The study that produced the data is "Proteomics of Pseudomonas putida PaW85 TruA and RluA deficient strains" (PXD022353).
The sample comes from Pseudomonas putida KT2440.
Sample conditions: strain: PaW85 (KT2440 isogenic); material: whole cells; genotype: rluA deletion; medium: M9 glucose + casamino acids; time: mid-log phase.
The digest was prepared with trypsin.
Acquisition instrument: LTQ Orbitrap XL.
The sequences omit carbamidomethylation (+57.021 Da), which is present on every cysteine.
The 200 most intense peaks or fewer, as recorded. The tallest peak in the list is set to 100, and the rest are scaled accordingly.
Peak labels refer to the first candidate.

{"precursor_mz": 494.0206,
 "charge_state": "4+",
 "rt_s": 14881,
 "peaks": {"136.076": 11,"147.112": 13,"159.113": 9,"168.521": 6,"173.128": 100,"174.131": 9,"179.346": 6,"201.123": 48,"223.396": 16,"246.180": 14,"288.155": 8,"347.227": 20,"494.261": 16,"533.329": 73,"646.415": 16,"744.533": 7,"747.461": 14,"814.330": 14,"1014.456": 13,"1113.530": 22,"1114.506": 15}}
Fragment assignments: 147.112 y1 +K, 246.180 y2 +V, 347.227 y3 +T, 533.329 y5 +SV, 646.415 y6 +L, 747.461 y7 +T, 201.123 b2 +SL, 1014.456 b9, 1113.530 b10 +V, 173.128 a2, 288.155 internal SVT, 174.131 a2+i
Peptide call: SLEGDFHEVVLTLSVTVK, probability 99%
Molecular formula: C89H145N21O29 | Precursor error: +0.8 ppm | Matched intensity: 78% | Backbone bonds with an ion: 9 of 17 | Taxon: Pseudomonas putida | Observed mass: 1972.053 Da | Residues the ladder does not order: S1-L2, E3-V9, S14-V15